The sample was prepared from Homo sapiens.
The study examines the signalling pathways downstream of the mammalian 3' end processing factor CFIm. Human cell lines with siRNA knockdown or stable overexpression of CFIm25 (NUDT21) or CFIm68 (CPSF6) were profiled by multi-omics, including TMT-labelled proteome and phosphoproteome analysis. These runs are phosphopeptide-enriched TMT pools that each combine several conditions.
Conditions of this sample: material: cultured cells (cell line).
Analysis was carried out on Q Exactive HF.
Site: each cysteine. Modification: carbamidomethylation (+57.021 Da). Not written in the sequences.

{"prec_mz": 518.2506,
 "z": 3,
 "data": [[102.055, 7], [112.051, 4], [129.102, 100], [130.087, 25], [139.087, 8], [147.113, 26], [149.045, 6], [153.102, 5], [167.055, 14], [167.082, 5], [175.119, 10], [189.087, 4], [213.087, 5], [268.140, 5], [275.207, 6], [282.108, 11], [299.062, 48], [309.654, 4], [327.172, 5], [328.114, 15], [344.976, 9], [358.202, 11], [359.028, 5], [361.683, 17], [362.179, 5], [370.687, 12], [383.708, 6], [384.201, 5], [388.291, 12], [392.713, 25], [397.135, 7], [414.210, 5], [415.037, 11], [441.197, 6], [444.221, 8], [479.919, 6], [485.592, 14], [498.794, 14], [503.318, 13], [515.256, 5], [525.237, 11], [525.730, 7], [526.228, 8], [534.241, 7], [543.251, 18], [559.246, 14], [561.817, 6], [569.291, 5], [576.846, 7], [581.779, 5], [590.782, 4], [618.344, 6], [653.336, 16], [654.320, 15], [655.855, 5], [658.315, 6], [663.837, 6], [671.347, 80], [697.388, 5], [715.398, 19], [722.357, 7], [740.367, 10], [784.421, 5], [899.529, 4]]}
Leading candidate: QREEKS[Phospho]PDDLKK (99%)
Mods: phosphorylation on S6
Monoisotopic mass: 1551.7294 Da
Precursor error: +0.4 ppm
Matched intensity: 64%
Bond coverage: 9 of 11
Protein match: M-phase phosphoprotein 8 (MPHOSPH8, Q99549)
Observed mass: 1551.730 Da
Peak identities: 102.055 = imm. E, 129.102 = y1-H2O+, 130.087 = y1-NH3+, 147.113 = y1+, 213.087 = int. PD, 268.140 = b2-NH3+, 275.207 = y2+, 327.172 = b5-H2O++, 328.114 = int. PDD, 358.202 = y6++, 370.687 = b6-H3PO4++, 388.291 = y3+, 392.713 = y7-H3PO4++, 414.210 = b3+, 441.197 = int. PDDL, 485.592 = p-H3PO4+++, 503.318 = y4+, 515.256 = a4+, 525.237 = b4-H2O+, 526.228 = b4-NH3+, 534.241 = b9-H3PO4++, 543.251 = b4+, 569.291 = int. PDDLK, 590.782 = b10-H3PO4++, 618.344 = y5+, 653.336 = b5-H2O+, 654.320 = b5-NH3+, 671.347 = b5+, 697.388 = y6-H2O+, 715.398 = y6+, 740.367 = b6-H3PO4+, 784.421 = y7-H3PO4+